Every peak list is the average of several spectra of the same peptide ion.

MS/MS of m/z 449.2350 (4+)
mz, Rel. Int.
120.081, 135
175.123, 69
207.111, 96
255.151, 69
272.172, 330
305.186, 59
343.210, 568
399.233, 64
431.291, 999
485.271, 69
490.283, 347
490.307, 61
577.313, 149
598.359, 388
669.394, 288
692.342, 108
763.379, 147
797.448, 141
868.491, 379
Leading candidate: GGLKEIAQAYADSFAPR (99%)
Mods: none
Elemental formula: C80H124N22O25
Calculated mass: 1792.9108 Da
Bonds covered: 12 of 16
Order taken from the database: G1-E5
Peak annotations: 175.123 y1 | 272.172 y2 | 343.210 y3 | 490.283 y4 | 577.313 y5 | 692.342 y6 | 763.379 y7 | 485.271 b5 | 598.359 b6 | 669.394 b7 | 797.448 b8 | 399.233 b8^2 | 868.491 b9 | 255.151 y2-NH3 | 120.081 imm F

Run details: Origin (species): Zea mays. Fragmentation | CID.